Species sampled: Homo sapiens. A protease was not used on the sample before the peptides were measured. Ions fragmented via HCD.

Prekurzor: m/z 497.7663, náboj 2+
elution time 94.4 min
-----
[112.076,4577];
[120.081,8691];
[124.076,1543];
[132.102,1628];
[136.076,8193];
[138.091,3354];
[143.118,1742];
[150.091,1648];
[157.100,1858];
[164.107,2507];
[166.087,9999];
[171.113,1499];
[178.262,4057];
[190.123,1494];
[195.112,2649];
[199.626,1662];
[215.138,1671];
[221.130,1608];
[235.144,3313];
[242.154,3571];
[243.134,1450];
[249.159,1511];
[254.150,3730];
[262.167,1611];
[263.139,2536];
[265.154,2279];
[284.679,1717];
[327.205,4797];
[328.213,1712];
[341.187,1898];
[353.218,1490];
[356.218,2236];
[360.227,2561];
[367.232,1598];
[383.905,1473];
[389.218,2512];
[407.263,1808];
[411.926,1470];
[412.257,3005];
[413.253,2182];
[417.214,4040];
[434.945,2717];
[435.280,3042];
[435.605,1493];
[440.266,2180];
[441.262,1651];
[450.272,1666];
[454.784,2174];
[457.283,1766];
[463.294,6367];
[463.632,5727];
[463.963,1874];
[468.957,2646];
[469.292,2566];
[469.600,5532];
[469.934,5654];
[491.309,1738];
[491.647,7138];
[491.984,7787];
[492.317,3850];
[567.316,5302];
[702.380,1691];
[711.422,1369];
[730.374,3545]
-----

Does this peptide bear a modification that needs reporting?
The answer is no.

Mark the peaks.
mz,ion
166.087,y1
120.081,imm F
136.076,imm Y
567.316,b6
417.214,PGVY internal
254.150,PGV internal
730.374,b7
265.154,y2
702.380,a7
215.138,a2
243.134,b2

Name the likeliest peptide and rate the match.
LEAPGVYVF, 95%

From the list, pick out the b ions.
b2, b6 and b7.

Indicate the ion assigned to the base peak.
The peak at m/z 166.087 is the ion y1, which here means the last residue (F), charge 1+.

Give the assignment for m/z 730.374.
It is b7 at m/z 730.374: the first 7 residues (LEAPGVY), charge 1+.

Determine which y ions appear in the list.
y1 and y2.